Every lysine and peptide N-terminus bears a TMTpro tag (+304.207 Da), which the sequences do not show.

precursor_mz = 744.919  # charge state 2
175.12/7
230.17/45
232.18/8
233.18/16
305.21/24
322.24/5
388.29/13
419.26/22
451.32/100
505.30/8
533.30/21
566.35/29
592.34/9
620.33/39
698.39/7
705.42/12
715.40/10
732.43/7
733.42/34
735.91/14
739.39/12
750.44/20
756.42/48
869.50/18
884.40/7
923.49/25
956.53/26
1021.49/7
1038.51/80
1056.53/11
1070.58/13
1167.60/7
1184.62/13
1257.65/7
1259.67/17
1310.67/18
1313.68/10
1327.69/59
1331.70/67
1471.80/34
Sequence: NNSLW[+3.9949]DK (90%)
Modifications: oxidation to kynurenine on W5 | Chemical formula: C53[13C]14H107N13[15N]4O20 | Monoisotopic mass: 1487.8229 Da | Matched intensity: 59% | Bonds covered: 6 of 6 | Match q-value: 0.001 | Species: Mus musculus | Precursor neutral mass: 1487.823 Da
Peak labels:
175.12/7 [?]
230.17/45 [?]
232.18/8 [?]
233.18/16 [?]
305.21/24 [whole tag]
322.24/5 [?]
388.29/13 [?]
419.26/22 [b1]
451.32/100 [y1]
505.30/8 [a2]
533.30/21 [b2]
566.35/29 [y2]
592.34/9 [a3]
620.33/39 [b3]
698.39/7 [?]
705.42/12 [a4]
715.40/10 [b4-H2O]
732.43/7 [?]
733.42/34 [b4]
735.91/14 [p-H2O++]
739.39/12 [y3-NH3]
750.44/20 [?]
756.42/48 [y3]
869.50/18 [y4]
884.40/7 [?]
923.49/25 [b5]
956.53/26 [y5]
1021.49/7 [b6-NH3]
1038.51/80 [b6]
1056.53/11 [?]
1070.58/13 [y6]
1167.60/7 [?]
1184.62/13 [?]
1257.65/7 [?]
1259.67/17 [?]
1310.67/18 [?]
1313.68/10 [?]
1327.69/59 [?]
1331.70/67 [?]
1471.80/34 [?]

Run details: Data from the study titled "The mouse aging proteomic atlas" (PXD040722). Taxonomy: Mus musculus. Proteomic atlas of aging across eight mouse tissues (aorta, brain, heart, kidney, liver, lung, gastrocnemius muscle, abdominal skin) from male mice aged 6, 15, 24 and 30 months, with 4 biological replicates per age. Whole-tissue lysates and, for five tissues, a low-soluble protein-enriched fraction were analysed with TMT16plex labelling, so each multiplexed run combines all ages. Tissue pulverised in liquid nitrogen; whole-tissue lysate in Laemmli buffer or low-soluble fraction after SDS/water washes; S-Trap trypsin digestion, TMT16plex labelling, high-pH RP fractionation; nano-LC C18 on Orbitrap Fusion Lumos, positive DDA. Recorded for this sample: strain: C57BL/6J; genotype: wild type; mixed in run: ages 6, 15, 24 and 30 months. Protease: trypsin. Instrument | Orbitrap Fusion Lumos.